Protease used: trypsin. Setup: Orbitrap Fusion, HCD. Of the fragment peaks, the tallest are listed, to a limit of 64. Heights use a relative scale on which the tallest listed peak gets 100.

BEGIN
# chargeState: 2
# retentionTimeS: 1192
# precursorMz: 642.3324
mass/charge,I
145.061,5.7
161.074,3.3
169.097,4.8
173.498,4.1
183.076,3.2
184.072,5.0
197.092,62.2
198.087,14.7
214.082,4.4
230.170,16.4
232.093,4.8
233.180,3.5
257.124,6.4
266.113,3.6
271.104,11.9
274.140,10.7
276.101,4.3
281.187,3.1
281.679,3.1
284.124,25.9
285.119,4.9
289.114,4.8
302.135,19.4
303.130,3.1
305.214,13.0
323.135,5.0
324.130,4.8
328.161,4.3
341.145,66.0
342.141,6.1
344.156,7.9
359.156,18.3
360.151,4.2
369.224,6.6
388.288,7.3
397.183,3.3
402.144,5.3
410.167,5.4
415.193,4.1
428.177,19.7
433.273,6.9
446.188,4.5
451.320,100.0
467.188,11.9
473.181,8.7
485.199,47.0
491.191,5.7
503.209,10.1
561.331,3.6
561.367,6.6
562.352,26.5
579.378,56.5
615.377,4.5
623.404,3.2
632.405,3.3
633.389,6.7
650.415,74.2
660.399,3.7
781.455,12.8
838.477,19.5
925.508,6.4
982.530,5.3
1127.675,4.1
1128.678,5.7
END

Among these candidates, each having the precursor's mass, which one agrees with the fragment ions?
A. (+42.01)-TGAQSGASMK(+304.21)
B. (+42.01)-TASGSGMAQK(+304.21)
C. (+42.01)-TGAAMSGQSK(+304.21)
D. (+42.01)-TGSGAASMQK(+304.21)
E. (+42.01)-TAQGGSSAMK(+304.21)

B, which is (+42.01)-TASGSGMAQK(+304.21). b and y ions matched in the spectrum: 1 for A, 11 for B, 1 for C, 2 for D and 1 for E.

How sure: 0.99
Annotated peaks: {"145.061": "int SG", "197.092": "b2-H2O", "214.082": "int SGS-H2O", "232.093": "int SGS", "274.140": "a3", "276.101": "int SGM", "284.124": "b3-H2O", "289.114": "int SGSG", "302.135": "b3", "303.130": "int ASGS", "305.214": "tag ion", "341.145": "b4-H2O", "359.156": "b4", "428.177": "b5-H2O", "446.188": "b5", "451.320": "y1", "485.199": "b6-H2O", "503.209": "b6", "561.367": "y2-H2O", "562.352": "y2-NH3", "579.378": "y2", "632.405": "y3-H2O", "633.389": "y3-NH3", "650.415": "y3", "781.455": "y4", "838.477": "y5", "925.508": "y6", "982.530": "y7"}